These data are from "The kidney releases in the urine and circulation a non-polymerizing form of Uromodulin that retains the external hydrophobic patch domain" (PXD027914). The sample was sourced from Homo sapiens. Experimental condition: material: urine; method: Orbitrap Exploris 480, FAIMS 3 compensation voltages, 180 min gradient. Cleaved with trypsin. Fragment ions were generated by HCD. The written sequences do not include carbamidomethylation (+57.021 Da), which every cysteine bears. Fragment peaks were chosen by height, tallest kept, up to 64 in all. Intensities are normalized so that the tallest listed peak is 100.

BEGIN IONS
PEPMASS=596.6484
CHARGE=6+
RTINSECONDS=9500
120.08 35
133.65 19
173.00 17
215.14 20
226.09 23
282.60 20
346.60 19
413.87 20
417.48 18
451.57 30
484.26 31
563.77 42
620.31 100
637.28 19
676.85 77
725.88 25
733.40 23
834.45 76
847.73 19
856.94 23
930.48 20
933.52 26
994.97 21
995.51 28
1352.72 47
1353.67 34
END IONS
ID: SGN[Deamidated]TFRPEVHLLPPPSEELALNELVTLTCLAR [fair, 75%]
Observed mass: 3573.847 Da
What each peak is:
y5: 620.31
b12 2+: 676.85
y7: 834.45
b10 2+: 563.77
imm(F): 120.08
b12 3+: 451.57
y8: 933.52
b16-H2O 2+: 856.94
y6: 733.40
internal TL: 215.14
b17 2+: 930.48
b11 3+: 413.87
internal PPPSEE: 637.28